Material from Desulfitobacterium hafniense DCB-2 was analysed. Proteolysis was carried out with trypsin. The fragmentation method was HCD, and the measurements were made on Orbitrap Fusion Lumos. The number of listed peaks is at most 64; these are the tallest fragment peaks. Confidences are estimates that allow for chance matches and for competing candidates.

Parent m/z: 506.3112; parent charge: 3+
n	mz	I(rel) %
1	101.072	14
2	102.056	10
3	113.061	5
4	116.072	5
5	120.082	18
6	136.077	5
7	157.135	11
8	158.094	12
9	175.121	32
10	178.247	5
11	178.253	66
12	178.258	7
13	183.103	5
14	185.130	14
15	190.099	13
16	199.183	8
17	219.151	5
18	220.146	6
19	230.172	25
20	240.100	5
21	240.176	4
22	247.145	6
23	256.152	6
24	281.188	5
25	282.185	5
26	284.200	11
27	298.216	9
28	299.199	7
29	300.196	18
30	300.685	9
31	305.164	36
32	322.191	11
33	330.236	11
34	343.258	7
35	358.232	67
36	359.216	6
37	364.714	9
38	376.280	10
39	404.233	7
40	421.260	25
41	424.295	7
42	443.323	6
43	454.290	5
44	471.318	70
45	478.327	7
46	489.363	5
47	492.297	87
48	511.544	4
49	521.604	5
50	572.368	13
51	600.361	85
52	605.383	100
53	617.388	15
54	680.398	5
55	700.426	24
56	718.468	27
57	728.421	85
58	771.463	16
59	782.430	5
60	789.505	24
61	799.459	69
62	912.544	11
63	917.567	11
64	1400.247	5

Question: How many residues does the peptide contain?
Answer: It contains 11 residues.

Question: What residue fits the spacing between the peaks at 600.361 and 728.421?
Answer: The interval measures 128.060 and matches glutamine (Q), residue mass 128.059.

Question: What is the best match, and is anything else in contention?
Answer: {"[TMT6plex]-QLEQAILAVFR": "confident, 99%"}

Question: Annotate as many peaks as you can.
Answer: [(101.072, "imm(Q)"), (102.056, "imm(E)"), (120.082, "imm(F)"), (157.135, "internal AI-28"), (158.094, "y1-17"), (175.121, "y1"), (185.130, "internal AI"), (219.151, "internal VF-28"), (230.172, "cleaved tag"), (247.145, "internal VF"), (284.200, "internal LAV"), (298.216, "internal AIL"), (305.164, "y2-17"), (322.191, "y2"), (330.236, "a1"), (358.232, "b1"), (404.233, "y3-17"), (421.260, "y3"), (443.323, "a2"), (454.290, "b2-17"), (471.318, "b2"), (492.297, "y4"), (572.368, "a3"), (600.361, "b3"), (605.383, "y5"), (700.426, "a4"), (718.468, "y6"), (728.421, "b4"), (771.463, "a5"), (782.430, "b5-17"), (789.505, "y7"), (799.459, "b5"), (912.544, "b6"), (917.567, "y8")]

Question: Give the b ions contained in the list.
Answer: b1, b2, b3, b4, b5 and b6.

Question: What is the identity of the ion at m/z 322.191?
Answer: The signal at m/z 322.191 is annotated y2: the last 2 residues (FR), charge 1+.

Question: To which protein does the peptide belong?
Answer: Pyruvate, phosphate dikinase (Dhaf_4251, B8FUI7), residues 203 to 213.

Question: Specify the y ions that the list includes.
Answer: y1, y2, y3, y4, y5, y6, y7 and y8.